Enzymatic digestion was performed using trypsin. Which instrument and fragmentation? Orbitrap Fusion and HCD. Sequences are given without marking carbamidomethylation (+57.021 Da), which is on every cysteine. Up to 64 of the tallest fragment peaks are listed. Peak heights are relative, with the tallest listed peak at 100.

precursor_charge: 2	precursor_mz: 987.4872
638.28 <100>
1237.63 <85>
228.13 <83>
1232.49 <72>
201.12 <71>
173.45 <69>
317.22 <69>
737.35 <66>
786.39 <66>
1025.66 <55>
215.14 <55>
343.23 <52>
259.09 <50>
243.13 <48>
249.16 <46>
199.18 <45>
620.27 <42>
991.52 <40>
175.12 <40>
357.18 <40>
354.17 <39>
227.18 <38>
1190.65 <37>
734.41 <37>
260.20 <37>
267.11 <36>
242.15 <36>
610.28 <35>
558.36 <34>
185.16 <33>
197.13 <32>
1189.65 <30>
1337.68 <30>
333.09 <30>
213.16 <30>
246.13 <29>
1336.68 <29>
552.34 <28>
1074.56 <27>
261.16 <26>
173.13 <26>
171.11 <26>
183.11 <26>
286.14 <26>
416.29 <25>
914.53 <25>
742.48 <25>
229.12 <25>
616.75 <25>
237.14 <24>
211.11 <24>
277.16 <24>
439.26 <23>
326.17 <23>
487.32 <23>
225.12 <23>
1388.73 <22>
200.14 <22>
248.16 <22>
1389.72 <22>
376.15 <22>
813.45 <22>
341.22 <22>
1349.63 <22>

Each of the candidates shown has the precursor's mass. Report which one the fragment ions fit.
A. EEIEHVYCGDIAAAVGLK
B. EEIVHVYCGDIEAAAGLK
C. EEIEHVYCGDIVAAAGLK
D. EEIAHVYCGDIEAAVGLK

A, namely EEIEHVYCGDIAAAVGLK.

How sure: 99%
Fragment assignments: y2 (260.20); y3 (317.22); y4 (416.29); y5 (487.32); y6 (558.36); y8 (742.48); y10 (914.53); y11 (1074.56); y12 (1237.63); b2 (259.09); b5 (638.28); b6 (737.35); b10 (1232.49); b10++ (616.75); b3-H2O (354.17); b5-H2O (620.27); a5 (610.28); int AVG (228.13); int AAV (242.15); int GDI (286.14); int CGD (333.09); int AVGL (341.22); int GDIA (357.18)